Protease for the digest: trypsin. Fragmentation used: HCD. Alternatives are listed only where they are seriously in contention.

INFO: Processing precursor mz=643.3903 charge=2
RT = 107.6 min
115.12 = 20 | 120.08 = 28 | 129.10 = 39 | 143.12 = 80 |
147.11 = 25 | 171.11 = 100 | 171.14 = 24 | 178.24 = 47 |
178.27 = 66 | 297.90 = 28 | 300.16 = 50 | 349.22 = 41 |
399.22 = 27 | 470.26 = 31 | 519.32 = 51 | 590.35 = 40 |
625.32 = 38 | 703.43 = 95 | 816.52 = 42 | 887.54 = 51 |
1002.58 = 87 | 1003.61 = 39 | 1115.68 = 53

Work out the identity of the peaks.
147.11,y1+
349.22,y3+
519.32,y5+
590.35,y6+
703.43,y7+
816.52,y8+
887.54,y9+
1002.58,y10+
1115.68,y11+
171.11,b2+
399.22,b4+
470.26,b5+
129.10,y1-H2O+
143.12,a2+
300.16,int. LDA

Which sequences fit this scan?
AVLDALLAGLTTK, probability 99%

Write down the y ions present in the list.
y1, y3, y5, y6, y7, y8, y9, y10 and y11.

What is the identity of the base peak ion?
m/z: 171.11 | Ion: b2+ | Description: the first 2 residues (AV), charge 1+

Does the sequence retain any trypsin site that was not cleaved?
No.